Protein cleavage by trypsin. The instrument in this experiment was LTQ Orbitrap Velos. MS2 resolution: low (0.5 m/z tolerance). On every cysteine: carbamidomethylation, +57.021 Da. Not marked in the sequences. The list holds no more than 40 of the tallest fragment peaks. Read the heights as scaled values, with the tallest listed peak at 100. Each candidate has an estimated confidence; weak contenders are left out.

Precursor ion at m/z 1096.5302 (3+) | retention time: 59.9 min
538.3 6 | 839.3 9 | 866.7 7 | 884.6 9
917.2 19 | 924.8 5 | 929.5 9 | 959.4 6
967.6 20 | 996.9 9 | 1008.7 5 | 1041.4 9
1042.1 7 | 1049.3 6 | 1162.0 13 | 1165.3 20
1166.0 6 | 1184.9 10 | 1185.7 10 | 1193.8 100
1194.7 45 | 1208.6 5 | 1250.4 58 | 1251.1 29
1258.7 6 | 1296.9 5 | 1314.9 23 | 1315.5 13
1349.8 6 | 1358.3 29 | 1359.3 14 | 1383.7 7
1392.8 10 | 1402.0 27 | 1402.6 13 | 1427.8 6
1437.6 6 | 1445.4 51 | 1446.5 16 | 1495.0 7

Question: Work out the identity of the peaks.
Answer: y(4) 538.3, y(8) 1008.7, y(10) +SY 1258.7, y(14)^2+ 839.3, y(16)^2+ +GV 917.2, y(17)^2+ +T 967.6, y(18)^2+ +F 1041.4, y(20)^2+ +M[+15.9949]T 1165.3, y(21)^2+ +G 1193.8, y(22)^2+ +L 1250.4, y(23)^2+ +E 1314.9, y(24)^2+ +S 1358.3, y(25)^2+ +S 1402.0, y(26)^2+ +S 1445.4, y(27)^2+ +V 1495.0, y(27)^3+ 996.9, b(10) 959.4, y(25)-H2O^2+ 1392.8, b(9)-H2O 884.6, b(14)-H2O 1437.6, a(14) 1427.8

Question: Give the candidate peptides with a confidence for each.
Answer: GIEVSSSELGM[+15.9949]TFTGVDTMASYEEVLHLLR - high / GIEVSSSELGMTFTGVDTM[+15.9949]ASYEEVLHLLR - very low
Positional isomers that this scan does not fully resolve.

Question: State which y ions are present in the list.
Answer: y4, y8, y10, y14, y16, y17, y18, y20, y21, y22, y23, y24, y25, y26 and y27.

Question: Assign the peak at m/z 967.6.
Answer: m/z 967.6 is labelled y(17)^2+, which refers to the last 17 residues (TGVDTMASYEEVLHLLR), charge 2+.